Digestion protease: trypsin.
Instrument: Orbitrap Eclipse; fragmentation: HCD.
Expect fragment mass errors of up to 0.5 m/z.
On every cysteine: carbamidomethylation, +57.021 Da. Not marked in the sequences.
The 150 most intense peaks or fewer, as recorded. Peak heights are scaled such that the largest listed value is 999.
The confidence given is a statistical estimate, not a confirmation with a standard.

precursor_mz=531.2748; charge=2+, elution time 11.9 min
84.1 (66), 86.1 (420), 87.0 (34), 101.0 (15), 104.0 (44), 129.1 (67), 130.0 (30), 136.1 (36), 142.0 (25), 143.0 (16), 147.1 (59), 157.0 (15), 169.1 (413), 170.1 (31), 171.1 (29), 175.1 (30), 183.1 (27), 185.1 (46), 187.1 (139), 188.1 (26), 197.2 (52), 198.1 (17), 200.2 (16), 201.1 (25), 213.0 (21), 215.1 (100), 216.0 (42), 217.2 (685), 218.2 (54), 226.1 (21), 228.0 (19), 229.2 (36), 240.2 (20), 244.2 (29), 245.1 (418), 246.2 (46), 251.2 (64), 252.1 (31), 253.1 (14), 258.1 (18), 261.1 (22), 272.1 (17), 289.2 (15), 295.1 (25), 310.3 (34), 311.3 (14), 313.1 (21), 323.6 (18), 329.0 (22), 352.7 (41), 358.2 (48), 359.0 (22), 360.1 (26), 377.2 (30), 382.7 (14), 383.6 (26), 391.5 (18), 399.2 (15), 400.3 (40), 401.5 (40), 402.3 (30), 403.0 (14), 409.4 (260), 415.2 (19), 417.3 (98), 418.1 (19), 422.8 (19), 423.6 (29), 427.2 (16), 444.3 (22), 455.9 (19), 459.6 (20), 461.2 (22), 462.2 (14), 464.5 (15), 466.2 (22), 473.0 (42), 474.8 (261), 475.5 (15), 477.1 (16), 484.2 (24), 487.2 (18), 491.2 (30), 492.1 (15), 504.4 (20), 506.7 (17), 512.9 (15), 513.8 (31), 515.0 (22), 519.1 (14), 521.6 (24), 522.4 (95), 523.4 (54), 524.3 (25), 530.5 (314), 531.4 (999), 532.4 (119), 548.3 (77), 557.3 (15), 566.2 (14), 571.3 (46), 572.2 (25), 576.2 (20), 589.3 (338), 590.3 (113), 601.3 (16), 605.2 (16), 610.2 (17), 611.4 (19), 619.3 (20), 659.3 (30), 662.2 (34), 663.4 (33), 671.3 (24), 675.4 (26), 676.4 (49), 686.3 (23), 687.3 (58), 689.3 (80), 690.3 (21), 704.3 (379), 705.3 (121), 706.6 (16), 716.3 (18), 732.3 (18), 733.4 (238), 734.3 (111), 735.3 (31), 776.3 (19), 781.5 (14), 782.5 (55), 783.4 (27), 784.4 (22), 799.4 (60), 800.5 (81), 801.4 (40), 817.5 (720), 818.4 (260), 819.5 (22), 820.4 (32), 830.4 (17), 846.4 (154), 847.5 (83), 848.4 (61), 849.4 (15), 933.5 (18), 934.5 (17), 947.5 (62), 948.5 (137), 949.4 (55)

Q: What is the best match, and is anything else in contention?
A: LMLDGDRNK (99%)

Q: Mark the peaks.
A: 104.0 -> Imm-M, 129.1 -> y1-H2O, 147.1 -> y1, 217.2 -> a2, 245.1 -> b2, 261.1 -> y2, 358.2 -> b3, 409.4 -> y7++, 417.3 -> y3, 418.1 -> y3 isotope, 474.8 -> y8++, 522.4 -> p-H2O++, 571.3 -> y5-H2O, 589.3 -> y5, 590.3 -> y5 isotope, 686.3 -> y6-H2O, 687.3 -> y6-NH3, 704.3 -> y6, 705.3 -> y6 isotope, 799.4 -> y7-H2O, 800.5 -> y7-NH3, 817.5 -> y7, 818.4 -> y7 isotope, 948.5 -> y8, 949.4 -> y8 isotope

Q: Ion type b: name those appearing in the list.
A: b2 and b3.